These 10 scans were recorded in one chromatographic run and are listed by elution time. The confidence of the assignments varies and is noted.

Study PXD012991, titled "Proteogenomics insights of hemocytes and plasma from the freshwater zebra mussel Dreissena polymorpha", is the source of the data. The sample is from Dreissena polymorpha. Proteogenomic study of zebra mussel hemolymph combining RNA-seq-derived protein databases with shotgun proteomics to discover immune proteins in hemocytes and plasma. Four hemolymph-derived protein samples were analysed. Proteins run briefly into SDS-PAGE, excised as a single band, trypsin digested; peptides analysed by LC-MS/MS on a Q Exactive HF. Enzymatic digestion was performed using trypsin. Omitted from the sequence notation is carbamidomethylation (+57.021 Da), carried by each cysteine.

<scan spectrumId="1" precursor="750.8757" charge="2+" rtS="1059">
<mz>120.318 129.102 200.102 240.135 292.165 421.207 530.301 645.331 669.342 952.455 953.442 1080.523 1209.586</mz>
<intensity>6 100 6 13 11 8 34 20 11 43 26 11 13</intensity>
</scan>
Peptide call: YKEKGSYN[Deamidated]GLNAR
P(correct): 98%
Not ruled out: none
Matched peaks: 530.30 -> y5 | 645.33 -> y6 +N[Deamidated] | 952.46 -> y9 +GSY | 1209.59 -> y11 +EK | 669.34 -> y12++ +K | 292.17 -> b2 +YK | 421.21 -> b3 +E | 953.44 -> b8-H2O

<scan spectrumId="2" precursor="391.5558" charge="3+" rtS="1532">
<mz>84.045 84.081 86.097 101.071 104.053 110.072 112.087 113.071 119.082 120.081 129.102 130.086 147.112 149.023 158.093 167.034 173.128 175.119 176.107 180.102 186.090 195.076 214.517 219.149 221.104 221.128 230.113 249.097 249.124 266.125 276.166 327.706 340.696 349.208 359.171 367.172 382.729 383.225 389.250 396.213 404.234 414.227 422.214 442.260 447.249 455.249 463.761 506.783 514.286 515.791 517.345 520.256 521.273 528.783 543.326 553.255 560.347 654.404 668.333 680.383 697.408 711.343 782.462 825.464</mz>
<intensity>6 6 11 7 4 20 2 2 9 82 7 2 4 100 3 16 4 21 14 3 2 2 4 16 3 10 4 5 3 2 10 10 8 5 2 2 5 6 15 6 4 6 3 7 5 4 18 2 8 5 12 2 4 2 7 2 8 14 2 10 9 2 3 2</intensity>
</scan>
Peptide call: VFTQHK[Carbamyl]LTR
P(correct): 55%
Not ruled out: [Carbamyl]-VFTQHKLTR, probability 35%
These differ only in where the modification sits.
Matched peaks (best match): 175.12 -> y1 +R | 276.17 -> y2 +T | 389.25 -> y3 +L | 560.35 -> y4 +K[Carbamyl] | 697.41 -> y5 +H | 349.21 -> y5++ | 825.46 -> y6 +Q | 463.76 -> y7++ +T | 158.09 -> y1-NH3 | 543.33 -> y4-NH3 | 680.38 -> y5-NH3 | 340.70 -> y5-NH3++ | 404.23 -> y6-H2O++ | 455.25 -> y7-NH3++ | 528.78 -> y8-NH3++ | 219.15 -> a2 | 221.13 -> int FT-CO | 230.11 -> int TQ | 249.12 -> int FT | 266.13 -> int QH | 367.17 -> int TQH | 84.05 -> imm Q-NH3 | 86.10 -> imm L/I | 101.07 -> imm Q | 110.07 -> imm H | 112.09 -> imm R-NH3 | 120.08 -> imm F

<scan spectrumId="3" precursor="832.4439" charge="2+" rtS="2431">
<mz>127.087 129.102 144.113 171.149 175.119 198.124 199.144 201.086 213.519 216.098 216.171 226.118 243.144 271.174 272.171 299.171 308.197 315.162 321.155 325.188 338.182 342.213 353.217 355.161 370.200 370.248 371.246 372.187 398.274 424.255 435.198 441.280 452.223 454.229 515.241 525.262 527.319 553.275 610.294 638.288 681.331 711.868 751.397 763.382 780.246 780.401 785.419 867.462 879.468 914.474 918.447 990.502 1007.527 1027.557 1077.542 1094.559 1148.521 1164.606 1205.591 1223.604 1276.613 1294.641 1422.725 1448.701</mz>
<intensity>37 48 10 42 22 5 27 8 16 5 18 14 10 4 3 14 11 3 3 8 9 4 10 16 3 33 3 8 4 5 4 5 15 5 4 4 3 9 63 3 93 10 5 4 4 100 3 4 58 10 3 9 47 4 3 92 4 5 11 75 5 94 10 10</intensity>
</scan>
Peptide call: VVK[Carbamyl]AESQVVAGTNYR
P(correct): 85%
Not ruled out: none
Matched peaks: 175.12 -> y1 +R | 338.18 -> y2 +Y | 452.22 -> y3 +N | 553.28 -> y4 +T | 610.29 -> y5 +G | 681.33 -> y6 +A | 780.40 -> y7 +V | 879.47 -> y8 +V | 1007.53 -> y9 +Q | 1094.56 -> y10 +S | 1223.60 -> y11 +E | 1294.64 -> y12 +A | 199.14 -> b2 +VV | 370.25 -> b3 +K[Carbamyl] | 441.28 -> b4 +A | 785.42 -> b7 +ESQ | 321.16 -> y2-NH3 | 435.20 -> y3-NH3 | 990.50 -> y9-NH3 | 1077.54 -> y10-NH3 | 1205.59 -> y11-H2O | 1448.70 -> y13-NH3 | 353.22 -> b3-NH3 | 424.26 -> b4-NH3 | 867.46 -> b8-NH3 | 171.15 -> a2 | 201.09 -> int AE | 216.10 -> int SQ | 243.14 -> int K[Carbamyl]A | 271.17 -> int VK[Carbamyl] | 342.21 -> int VK[Carbamyl]A | 372.19 -> int K[Carbamyl]AE

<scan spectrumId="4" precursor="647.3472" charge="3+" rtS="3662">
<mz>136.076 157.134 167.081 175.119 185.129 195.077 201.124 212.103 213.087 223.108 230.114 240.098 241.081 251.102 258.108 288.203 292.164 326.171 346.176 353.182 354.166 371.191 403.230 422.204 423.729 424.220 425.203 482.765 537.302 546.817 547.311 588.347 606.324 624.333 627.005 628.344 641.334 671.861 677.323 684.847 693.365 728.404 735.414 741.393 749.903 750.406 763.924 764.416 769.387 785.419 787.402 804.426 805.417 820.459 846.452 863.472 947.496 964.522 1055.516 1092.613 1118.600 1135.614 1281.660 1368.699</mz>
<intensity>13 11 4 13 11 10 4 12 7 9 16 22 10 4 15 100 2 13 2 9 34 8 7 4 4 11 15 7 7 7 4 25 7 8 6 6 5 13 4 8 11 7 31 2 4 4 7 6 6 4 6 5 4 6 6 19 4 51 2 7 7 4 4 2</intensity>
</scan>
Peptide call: QEIALSYK[Carbamyl]TQFGKDLR
P(correct): 80%
Not ruled out: none
Matched peaks: 175.12 -> y1 +R | 288.20 -> y2 +L | 403.23 -> y3 +D | 588.35 -> y5 +GK | 735.41 -> y6 +F | 863.47 -> y7 +Q | 964.52 -> y8 +T | 482.77 -> y8++ | 1135.61 -> y9 +K[Carbamyl] | 693.37 -> y11++ +SY | 749.90 -> y12++ +L | 785.42 -> y13++ +A | 258.11 -> b2 +QE | 371.19 -> b3 +I | 805.42 -> b7 | 846.45 -> y7-NH3 | 423.73 -> y7-NH3++ | 947.50 -> y8-NH3 | 1118.60 -> y9-NH3 | 1281.66 -> y10-NH3 | 1368.70 -> y11-NH3 | 684.85 -> y11-NH3++ | 741.39 -> y12-NH3++ | 240.10 -> b2-H2O | 241.08 -> b2-NH3 | 353.18 -> b3-H2O | 354.17 -> b3-NH3 | 424.22 -> b4-H2O | 425.20 -> b4-NH3 | 537.30 -> b5-H2O | 624.33 -> b6-H2O | 787.40 -> b7-H2O | 230.11 -> a2 | 157.13 -> int IA-CO | 185.13 -> int IA | 201.12 -> int LS | 223.11 -> int SY-CO | 251.10 -> int SY | 422.20 -> int SYK[Carbamyl] | 136.08 -> imm Y | 750.41 -> y12++ iso1

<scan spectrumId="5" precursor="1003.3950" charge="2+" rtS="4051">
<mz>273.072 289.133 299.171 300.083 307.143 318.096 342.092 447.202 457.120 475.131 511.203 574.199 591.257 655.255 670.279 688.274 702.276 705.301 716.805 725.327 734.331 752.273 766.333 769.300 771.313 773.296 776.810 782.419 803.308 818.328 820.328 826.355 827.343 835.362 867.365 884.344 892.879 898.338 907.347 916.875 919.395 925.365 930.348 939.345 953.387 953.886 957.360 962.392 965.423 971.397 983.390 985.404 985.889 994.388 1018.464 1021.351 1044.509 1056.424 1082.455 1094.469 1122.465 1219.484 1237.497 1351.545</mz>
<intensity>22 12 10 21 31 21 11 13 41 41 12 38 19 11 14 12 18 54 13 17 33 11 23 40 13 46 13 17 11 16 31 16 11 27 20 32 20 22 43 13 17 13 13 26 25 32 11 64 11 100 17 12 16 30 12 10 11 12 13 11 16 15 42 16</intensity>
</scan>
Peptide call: no reliable match

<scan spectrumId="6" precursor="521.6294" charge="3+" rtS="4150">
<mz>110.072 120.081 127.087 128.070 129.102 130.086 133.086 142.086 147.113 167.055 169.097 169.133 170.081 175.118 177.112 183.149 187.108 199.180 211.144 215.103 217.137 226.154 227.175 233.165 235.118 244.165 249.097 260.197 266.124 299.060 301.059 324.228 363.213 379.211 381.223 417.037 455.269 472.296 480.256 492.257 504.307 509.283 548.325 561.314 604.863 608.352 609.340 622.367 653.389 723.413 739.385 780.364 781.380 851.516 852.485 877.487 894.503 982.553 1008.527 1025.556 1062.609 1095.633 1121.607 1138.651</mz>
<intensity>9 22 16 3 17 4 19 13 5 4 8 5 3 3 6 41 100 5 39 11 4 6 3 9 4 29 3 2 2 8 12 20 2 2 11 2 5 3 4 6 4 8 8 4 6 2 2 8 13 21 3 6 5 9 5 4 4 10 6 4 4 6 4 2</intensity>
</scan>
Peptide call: none found

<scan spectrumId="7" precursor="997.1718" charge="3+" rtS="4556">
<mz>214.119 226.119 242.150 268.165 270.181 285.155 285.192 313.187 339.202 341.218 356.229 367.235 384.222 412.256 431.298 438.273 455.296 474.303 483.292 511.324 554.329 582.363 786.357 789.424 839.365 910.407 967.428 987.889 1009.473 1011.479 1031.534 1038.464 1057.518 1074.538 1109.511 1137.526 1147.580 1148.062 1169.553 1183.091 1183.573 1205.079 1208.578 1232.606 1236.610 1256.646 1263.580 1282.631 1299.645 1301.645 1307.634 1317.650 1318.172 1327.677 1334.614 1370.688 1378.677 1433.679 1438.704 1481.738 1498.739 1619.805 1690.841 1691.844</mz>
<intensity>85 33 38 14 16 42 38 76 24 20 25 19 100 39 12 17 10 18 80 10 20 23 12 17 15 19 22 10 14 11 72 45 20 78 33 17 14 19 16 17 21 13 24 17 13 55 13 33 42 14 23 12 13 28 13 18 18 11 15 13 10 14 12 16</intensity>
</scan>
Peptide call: AAAVAVVAGDEWTHLQAPQPGMWEGK[Carbamyl]VK
P(correct): 40%
Not ruled out: none
Matched peaks: 474.30 -> y4 | 789.42 -> y6 +WE | 1074.54 -> y9 +PGM | 1299.65 -> y11 +PQ | 1370.69 -> y12 +A | 1498.74 -> y13 +Q | 214.12 -> b3 +AAA | 313.19 -> b4 +V | 384.22 -> b5 +A | 483.29 -> b6 +V | 582.36 -> b7 +V | 1378.68 -> b14 | 1619.81 -> b16 +LQ | 1690.84 -> b17 +A | 1057.52 -> y9-NH3 | 1282.63 -> y11-NH3 | 285.19 -> a4 | 356.23 -> a5 | 455.30 -> a6 | 242.15 -> int AAV | 270.18 -> int VAV | 341.22 -> int AVAV | 1691.84 -> b17 iso1

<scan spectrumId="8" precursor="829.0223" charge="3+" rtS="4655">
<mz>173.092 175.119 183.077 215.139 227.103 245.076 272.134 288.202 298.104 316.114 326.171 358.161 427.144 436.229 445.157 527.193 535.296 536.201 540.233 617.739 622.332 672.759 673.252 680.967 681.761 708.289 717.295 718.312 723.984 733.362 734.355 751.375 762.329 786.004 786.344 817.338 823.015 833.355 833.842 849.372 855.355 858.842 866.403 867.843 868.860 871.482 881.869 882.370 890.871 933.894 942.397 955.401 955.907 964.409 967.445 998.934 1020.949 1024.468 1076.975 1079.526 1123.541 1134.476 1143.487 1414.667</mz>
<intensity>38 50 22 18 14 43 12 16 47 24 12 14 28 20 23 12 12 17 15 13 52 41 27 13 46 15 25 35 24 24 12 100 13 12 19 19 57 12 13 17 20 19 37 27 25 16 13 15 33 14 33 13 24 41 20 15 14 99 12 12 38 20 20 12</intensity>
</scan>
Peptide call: EADELFAAGEYQVGTDESVFNR and a potassium ion in place of a proton (+37.956 Da), position not fixed by the fragments
P(correct): 90%
Not ruled out: none
Matched peaks: 175.12 -> y1 +R | 436.23 -> y3 +FN | 535.30 -> y4 +V | 622.33 -> y5 +S | 751.38 -> y6 +E | 866.40 -> y7 +D | 967.45 -> y8 +T | 1024.47 -> y9 +G | 1123.54 -> y10 +V | 1414.67 -> y12 +YQ | 855.36 -> y15++ +AGE[Cation:K] | 890.87 -> y16++ +A | 964.41 -> y17++ +F | 1020.95 -> y18++ +L | 723.98 -> y19+++ +E | 762.33 -> y20+++ +D | 786.00 -> y21+++ +A | 316.11 -> b3 +EAD | 445.16 -> b4 +E | 272.13 -> y2-NH3 | 733.36 -> y6-H2O | 734.36 -> y6-NH3 | 849.37 -> y7-NH3 | 881.87 -> y16-H2O++ | 882.37 -> y16-NH3++ | 955.40 -> y17-H2O++ | 955.91 -> y17-NH3++ | 1076.98 -> y19-NH3++ | 1134.48 -> y20-NH3++ | 183.08 -> b2-H2O | 298.10 -> b3-H2O | 427.14 -> b4-H2O | 540.23 -> b5-H2O | 173.09 -> a2 | 823.02 -> prec-H2O+++ | 245.08 -> int DE | 358.16 -> int DEL | 786.34 -> y21+++ iso1

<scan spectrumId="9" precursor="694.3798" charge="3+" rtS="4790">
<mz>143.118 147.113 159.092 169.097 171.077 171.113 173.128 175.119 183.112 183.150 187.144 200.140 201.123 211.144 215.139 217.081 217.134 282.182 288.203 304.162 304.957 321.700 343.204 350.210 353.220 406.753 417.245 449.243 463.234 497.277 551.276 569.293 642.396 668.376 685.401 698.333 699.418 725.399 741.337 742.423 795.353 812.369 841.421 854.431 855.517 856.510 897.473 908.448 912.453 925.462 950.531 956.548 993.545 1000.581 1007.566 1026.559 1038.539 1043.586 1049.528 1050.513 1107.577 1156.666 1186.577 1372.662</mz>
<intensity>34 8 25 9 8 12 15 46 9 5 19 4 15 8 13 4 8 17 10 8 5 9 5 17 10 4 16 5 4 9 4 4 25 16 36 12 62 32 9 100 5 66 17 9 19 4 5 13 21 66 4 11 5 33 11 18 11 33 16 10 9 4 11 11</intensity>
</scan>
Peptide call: APLASEENILSTLGPK[Carbamyl]LER
P(correct): 90%
Not ruled out: none
Matched peaks: 175.12 -> y1 +R | 304.16 -> y2 +E | 417.25 -> y3 +L | 685.40 -> y5 +PK[Carbamyl] | 343.20 -> y5++ | 742.42 -> y6 +G | 855.52 -> y7 +L | 956.55 -> y8 +T | 1043.59 -> y9 +S | 1156.67 -> y10 +L | 169.10 -> b2 +AP | 282.18 -> b3 +L | 353.22 -> b4 +A | 569.29 -> b6 +SE | 698.33 -> b7 +E | 812.37 -> b8 +N | 925.46 -> b9 +I | 1038.54 -> b10 +L | 668.38 -> y5-NH3 | 725.40 -> y6-NH3 | 1026.56 -> y9-NH3 | 551.28 -> b6-H2O | 795.35 -> b8-NH3 | 908.45 -> b9-NH3 | 1107.58 -> b11-H2O | 897.47 -> a9 | 143.12 -> int LG-CO | 171.11 -> int LG | 173.13 -> int LS-CO | 183.11 -> int LS-H2O | 183.15 -> int PL-CO | 187.14 -> int TL-CO | 201.12 -> int LS | 211.14 -> int PL | 215.14 -> int TL | 217.08 -> int SE

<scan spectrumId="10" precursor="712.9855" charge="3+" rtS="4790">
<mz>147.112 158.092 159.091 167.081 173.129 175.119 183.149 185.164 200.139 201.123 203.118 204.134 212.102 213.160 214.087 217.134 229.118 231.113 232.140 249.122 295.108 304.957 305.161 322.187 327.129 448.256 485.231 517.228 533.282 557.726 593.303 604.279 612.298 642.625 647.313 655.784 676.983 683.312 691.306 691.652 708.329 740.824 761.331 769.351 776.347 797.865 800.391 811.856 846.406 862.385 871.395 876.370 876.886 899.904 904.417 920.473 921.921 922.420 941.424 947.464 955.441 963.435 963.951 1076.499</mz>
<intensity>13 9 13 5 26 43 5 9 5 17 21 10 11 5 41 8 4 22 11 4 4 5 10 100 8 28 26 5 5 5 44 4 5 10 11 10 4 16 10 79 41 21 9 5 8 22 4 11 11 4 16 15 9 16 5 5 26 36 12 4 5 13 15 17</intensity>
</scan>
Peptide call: FM[Oxidation]TFGNIPVPGVDDAAEFR, carrying a calcium ion in place of two protons (+37.947 Da) at an undetermined site
P(correct): 90%
Not ruled out: none
Matched peaks: 175.12 -> y1 +R | 322.19 -> y2 +F | 593.30 -> y5 +AAE | 708.33 -> y6 +D | 557.73 -> y10++ | 655.78 -> y12++ +PV | 769.35 -> y14++ +NI | 797.87 -> y15++ +G | 871.40 -> y16++ +F | 921.92 -> y17++ +T | 295.11 -> b2 +FM[Oxidation] | 158.09 -> y1-NH3 | 305.16 -> y2-NH3 | 691.31 -> y6-NH3 | 862.39 -> y16-H2O++ | 231.11 -> b2-CH4SO | 691.65 -> prec-CH4SO+++ | 922.42 -> y17++ iso1